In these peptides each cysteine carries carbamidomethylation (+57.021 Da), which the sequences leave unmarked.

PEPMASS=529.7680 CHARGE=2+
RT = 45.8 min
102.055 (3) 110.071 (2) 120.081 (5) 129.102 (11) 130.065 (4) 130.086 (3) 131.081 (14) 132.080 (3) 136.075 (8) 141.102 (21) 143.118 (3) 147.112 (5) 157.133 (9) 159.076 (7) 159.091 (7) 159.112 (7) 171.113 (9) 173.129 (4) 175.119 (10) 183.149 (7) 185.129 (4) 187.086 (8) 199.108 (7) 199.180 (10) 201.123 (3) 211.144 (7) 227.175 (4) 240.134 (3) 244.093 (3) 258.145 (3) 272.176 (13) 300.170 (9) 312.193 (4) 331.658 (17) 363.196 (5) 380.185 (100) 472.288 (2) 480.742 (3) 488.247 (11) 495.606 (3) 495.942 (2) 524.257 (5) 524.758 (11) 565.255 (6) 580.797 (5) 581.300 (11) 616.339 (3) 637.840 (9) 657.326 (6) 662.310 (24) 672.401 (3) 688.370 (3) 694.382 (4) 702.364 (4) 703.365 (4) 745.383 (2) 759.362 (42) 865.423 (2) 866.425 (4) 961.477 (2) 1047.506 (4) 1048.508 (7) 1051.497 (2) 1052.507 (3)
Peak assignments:
- imm W, 159.091
- y1, 175.119
- a2, 272.176
- b2, 300.170
- y6++, 331.658
- y3, 363.196
- y7++, 380.185
- y5, 565.255
- y6, 662.310
- y7, 759.362
Possible identities:
* LWPPSDSTR (99%)
Modified residues: none | Molecular formula: C47H71N13O15 | Cleavages seen: 5 of 8 | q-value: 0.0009 | Neutral mass: 1057.521 Da
Probably co-isolated: TPLIISGSAEKPSER (3+, m/z 528.96): b2 199.108, b3 312.193, y4 488.247, y5 616.339, y6 745.383, y10 1047.506

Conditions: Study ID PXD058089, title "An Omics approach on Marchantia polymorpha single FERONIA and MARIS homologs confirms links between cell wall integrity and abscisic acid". Species: Marchantia polymorpha. Conditions of this sample: run type: fraction series; material: thallus with rhizoids; pooled conditions: Tak-1, Tak-2, Mpfer-1, Mpmri-1; extract: strong cation exchange fractionation; fraction: SCX fraction 7. The digestion used trypsin. The peptide ions were fragmented by HCD; the mass spectrometer was Q Exactive Plus.